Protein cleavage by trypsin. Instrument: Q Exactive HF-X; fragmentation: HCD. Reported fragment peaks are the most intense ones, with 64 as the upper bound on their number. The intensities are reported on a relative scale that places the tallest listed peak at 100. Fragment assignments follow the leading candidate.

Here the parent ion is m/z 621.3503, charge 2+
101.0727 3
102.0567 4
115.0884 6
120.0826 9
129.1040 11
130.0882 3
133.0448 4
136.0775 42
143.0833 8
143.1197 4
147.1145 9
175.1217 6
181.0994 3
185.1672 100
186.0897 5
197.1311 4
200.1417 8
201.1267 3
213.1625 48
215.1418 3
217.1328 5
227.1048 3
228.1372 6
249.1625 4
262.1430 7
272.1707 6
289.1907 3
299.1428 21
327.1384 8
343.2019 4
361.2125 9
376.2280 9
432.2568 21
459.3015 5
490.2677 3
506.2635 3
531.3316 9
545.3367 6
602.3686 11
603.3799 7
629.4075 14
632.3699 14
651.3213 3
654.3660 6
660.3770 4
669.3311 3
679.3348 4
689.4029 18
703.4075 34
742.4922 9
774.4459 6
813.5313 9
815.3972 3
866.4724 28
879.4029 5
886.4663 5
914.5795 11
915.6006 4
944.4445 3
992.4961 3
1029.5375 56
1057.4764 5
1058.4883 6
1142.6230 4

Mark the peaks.
y1 147.1145, y2 262.1430, y3 361.2125, y5 545.3367, y6 632.3699, y7 703.4075, y8 866.4724, y9 1029.5375, y10 1142.6230, b2 213.1625, b3 376.2280, y1-18 129.1040, y1-17 130.0882, y3-18 343.2019, y9-18^2 506.2635, a2 185.1672, internal SL 201.1267, internal YY-28 299.1428, internal YY 327.1384, Y immonium 136.0775

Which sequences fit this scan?
VIYYASLAVDK
Assignment confidence: 99%
Looks chimeric with: AAGQTALGIGLAAK (2+, m/z 621.37): b2 143.0833, y3 289.1907, y5 459.3015, y7 629.4075, y8 742.4922, y9 813.5313, y10 914.5795